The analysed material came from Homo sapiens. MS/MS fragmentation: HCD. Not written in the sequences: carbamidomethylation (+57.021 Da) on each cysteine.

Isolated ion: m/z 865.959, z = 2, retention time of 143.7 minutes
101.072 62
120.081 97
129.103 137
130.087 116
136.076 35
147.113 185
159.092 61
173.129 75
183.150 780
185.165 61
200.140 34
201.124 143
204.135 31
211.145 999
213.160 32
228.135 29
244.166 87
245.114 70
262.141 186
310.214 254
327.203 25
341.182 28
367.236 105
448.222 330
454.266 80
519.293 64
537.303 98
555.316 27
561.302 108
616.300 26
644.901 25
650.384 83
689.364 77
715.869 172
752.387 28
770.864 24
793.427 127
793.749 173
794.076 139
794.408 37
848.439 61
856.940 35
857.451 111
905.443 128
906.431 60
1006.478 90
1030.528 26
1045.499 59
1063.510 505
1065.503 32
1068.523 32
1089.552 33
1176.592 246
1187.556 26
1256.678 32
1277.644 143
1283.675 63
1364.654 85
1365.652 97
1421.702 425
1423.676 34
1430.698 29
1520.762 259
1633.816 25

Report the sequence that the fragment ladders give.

The precursor's neutral mass is 1729.903 Da, given m/z 865.959 and charge 2+.

For the y series, read from the C-terminus and start from water plus a proton (19.018):
y1 147.113: +128.095 = K
y2 262.141: +115.028 = D
y3 448.222: +186.081 = W
y4 561.302: +113.080 = L/I
y5 689.364: +128.062 = Q
y7 905.443: +216.079 = a gap that could be D + T, or E + S
y8 1006.478: +101.035 = T
y9 1063.510: +57.032 = G
y10 1176.592: +113.082 = L/I
y11 1277.644: +101.052 = T
y13 1421.702: +144.058 = a gap that could be G + S
y14 1520.762: +99.060 = V
From the last y ion up to MH+: 210.15 = a gap that could be L/I + P

b series, N-terminal residue first, counted from a proton (1.007):
b2 211.145: +210.138 = a gap that could be L/I + P
b3 310.214: +99.069 = V
b4 367.236: +57.022 = G
b5 454.266: +87.030 = S
b6 555.316: +101.050 = T
b 1283.675: +728.359 = an unassigned stretch
Whole peptide (MH+, less water) minus the last b ion: 429.23 = an unassigned stretch

The steps fix <gap 210.138>VGSTLGT<gap 216.079>QLWDK, where a mass stands for residues that they leave open. Mass does not tell L from I, so L stands for either.

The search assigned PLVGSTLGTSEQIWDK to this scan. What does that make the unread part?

210.138 = PL (calculated 210.137)
216.079 = SE (calculated 216.075)
The whole peptide comes to 1729.889 Da, against 1729.903 measured.

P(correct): 99%
Ions assigned: y(1) at 147.113 | y(2) at 262.141 | y(3) at 448.222 | y(4) at 561.302 | y(5) at 689.364 | y(7) at 905.443 | y(8) at 1006.478 | y(9) at 1063.510 | y(10) at 1176.592 | y(11) at 1277.644 | y(13) at 1421.702 | y(14) at 1520.762 | b(2) at 211.145 | b(3) at 310.214 | b(4) at 367.236 | b(5) at 454.266 | b(6) at 555.316 | b(13) at 1283.675 | y(1)-H2O at 129.103 | y(1)-NH3 at 130.087 | y(2)-NH3 at 245.114 | y(9)-H2O at 1045.499 | b(6)-H2O at 537.303 | b(7)-H2O at 650.384 | a(2) at 183.150 | precursor-H2O++ at 856.940 | precursor-NH3++ at 857.451 | internal-LV-CO at 185.165 | internal-LV at 213.160 | Imm-Q at 101.072 | Imm-W at 159.092